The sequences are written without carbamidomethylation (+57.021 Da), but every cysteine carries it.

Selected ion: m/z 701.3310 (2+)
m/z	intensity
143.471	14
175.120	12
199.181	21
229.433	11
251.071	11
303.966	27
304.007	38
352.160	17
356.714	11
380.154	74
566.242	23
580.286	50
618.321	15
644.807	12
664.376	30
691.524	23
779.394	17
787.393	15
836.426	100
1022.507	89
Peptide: [Acetyl]-AEHWGDAIYAAR
Posterior probability: 99%
Modifications: acetylation on the N-terminus; Chemical formula: C63H88N18O19; Monoisotopic mass: 1400.6473 Da; Mass error: +0.1 ppm; Share of listed intensity explained: 69%; Cleavages seen: 7 of 11; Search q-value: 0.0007; Source protein: Red-sensitive opsin-1 (opn1lw1, Q9W6A7); Measured neutral mass: 1400.647 Da
Explained peaks: 175.12 y_1, 664.38 y_6, 779.39 y_7, 836.43 y_8, 1022.51 y_9, 580.29 y_10++, 644.81 y_11++, 380.15 b_3, 566.24 b_4, 352.16 a_3

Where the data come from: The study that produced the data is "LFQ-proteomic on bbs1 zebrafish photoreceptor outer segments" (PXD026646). Organism: Danio rerio. Enzymatic digestion was performed using trypsin. Mass spectrometer: Q Exactive HF. Fragmentation method: HCD.